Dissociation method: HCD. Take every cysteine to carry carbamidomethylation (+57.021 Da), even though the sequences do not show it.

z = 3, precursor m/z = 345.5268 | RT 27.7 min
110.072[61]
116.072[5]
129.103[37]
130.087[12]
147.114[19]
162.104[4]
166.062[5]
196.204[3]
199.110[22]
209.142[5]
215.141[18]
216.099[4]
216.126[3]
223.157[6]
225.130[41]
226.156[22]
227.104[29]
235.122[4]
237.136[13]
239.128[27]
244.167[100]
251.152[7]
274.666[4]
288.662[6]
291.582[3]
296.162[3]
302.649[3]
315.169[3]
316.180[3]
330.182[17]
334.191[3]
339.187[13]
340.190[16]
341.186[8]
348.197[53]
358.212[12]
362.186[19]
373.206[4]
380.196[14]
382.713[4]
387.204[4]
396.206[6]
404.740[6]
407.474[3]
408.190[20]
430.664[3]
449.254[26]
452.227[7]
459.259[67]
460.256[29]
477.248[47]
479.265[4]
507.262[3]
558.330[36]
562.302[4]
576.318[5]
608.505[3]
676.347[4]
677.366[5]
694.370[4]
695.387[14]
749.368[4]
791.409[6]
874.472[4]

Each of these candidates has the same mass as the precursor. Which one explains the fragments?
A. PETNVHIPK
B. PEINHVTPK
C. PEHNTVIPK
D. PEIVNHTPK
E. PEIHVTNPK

Answer: E (PEIHVTNPK).

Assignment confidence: 99%
Ions assigned: 244.167 (y2), 459.259 (y4), 110.072 (immonium H), 348.197 (y6++), 477.248 (b4), 129.103 (y1-H2O), 558.330 (y5), 227.104 (b2), 460.256 (y8-H2O++), 239.128 (b4++), 449.254 (a4), 226.156 (y2-H2O), 199.110 (a2), 147.114 (y1), 362.186 (int EIH-H2O), 330.182 (b6-H2O++), 340.190 (b3), 695.387 (y6), 380.196 (int EIH), 339.187 (b6++), 237.136 (int HV), 358.212 (y3), 130.087 (y1-NH3), 341.186 (y3-NH3), 251.152 (int IH), 452.227 (int HVTN), 288.662 (b5++), 396.206 (b7++), 404.740 (y7++), 223.157 (int IH-CO), 791.409 (b7), 677.366 (b6), 209.142 (int HV-CO), 576.318 (b5), 216.099 (int TN), 387.204 (b7-H2O++), 479.265 (int EIHV), 315.169 (int VTN)